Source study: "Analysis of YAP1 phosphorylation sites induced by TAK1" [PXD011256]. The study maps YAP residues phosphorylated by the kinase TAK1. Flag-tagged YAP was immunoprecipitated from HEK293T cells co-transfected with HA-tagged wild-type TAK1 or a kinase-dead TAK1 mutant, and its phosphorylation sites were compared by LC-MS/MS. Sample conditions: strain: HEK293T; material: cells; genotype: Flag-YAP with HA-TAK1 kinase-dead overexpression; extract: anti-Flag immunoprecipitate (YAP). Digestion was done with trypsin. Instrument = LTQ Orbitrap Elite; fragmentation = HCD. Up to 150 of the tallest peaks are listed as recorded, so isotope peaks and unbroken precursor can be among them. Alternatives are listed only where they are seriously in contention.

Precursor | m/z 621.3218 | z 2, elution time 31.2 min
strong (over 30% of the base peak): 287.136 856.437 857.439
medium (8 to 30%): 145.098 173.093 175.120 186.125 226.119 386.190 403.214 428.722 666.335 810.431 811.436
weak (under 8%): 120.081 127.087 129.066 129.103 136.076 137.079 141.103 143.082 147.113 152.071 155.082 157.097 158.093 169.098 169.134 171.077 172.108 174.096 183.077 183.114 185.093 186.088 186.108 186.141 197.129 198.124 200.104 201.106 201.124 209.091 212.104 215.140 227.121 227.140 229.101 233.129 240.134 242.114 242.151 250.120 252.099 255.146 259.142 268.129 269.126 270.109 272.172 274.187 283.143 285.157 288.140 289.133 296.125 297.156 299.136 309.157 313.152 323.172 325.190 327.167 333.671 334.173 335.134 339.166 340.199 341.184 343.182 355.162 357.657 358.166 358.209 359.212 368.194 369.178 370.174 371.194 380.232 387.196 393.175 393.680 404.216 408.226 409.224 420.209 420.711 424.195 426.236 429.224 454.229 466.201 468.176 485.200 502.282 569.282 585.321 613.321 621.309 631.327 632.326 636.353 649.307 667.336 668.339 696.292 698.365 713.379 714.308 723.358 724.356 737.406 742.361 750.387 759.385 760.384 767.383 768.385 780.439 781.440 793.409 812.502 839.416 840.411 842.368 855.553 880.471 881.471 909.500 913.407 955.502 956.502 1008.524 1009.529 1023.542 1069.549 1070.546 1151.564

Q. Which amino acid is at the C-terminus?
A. Residue: arginine (R).

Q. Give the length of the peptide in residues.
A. It contains 11 residues.

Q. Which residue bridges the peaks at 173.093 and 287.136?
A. Spacing 114.043 -> asparagine (N), residue mass 114.043.

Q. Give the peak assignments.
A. y1 (175.120), y3 (403.214), y4 (502.282), y5 (631.327), y6 (759.385), y7 (856.437), y7^2 (428.722), y8 (955.502), y9 (1069.549), b2 (173.093), b3 (287.136), y1-NH3 (158.093), y2-NH3 (289.133), y3-NH3 (386.190), y6-NH3 (742.361), y6-H2O^2 (371.194), y7-NH3^2 (420.209), b2-H2O (155.082), b3-H2O (269.126), b3-NH3 (270.109), b4-H2O (368.194), b4-NH3 (369.178), a2 (145.098), a3 (259.142), int VP-CO (169.134), int AN (186.088), int VP (197.129), int PQ-CO (198.124), int PM-CO (201.106), int PQ (226.119), int PM (229.101), int ANV (285.157), int VPQ (325.190), int PQT[Formyl] (355.162), int VPQT[Formyl] (454.229), b2 isotope (174.096), int PQ isotope (227.121), b3 isotope (288.140), y3-NH3 isotope (387.196), y3 isotope (404.216), y7-NH3^2 isotope (420.711), y7^2 isotope (429.224), y5 isotope (632.326), y6 isotope (760.384), y7 isotope (857.439), y8 isotope (956.502), y9 isotope (1070.546)

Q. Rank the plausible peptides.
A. TANVPQT[Formyl]VPMR (90%)